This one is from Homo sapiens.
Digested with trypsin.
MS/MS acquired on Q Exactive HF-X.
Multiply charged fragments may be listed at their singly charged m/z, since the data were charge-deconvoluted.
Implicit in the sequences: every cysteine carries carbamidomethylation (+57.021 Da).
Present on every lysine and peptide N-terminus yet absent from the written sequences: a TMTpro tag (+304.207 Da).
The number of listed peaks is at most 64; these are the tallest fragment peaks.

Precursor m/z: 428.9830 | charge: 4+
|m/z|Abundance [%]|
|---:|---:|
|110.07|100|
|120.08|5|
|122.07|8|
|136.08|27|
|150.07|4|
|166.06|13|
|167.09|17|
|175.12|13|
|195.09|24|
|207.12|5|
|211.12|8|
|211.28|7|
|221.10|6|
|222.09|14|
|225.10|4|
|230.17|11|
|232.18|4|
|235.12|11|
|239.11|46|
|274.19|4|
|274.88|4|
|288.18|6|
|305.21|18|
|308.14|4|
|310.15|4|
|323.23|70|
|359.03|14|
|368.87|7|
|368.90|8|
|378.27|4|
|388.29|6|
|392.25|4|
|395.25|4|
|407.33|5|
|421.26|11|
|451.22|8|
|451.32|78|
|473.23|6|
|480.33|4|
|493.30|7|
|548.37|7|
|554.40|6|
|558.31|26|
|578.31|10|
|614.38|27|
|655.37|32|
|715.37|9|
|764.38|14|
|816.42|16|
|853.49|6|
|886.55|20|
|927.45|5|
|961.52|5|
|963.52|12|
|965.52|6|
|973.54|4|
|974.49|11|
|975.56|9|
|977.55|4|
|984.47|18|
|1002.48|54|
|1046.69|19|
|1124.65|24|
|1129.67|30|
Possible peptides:
#1 THASDEGPYK (confidence 98%)
Formula: C63[13C]14H119N15[15N]4O24
Monoisotopic mass: 1711.9026 Da
Error: +0.1 ppm
Stretches of unproven order: T1-D5
Labelled peaks: 451.32 -> y1 +K | 614.38 -> y2 +Y | 816.42 -> b5 | 473.23 -> b6 2+ +E | 1002.48 -> b7 +G | 927.45 -> b6-H2O | 984.47 -> b7-H2O | 378.27 -> a1 | 974.49 -> a7 | 110.07 -> Imm-H | 136.08 -> Imm-Y | 305.21 -> tag ion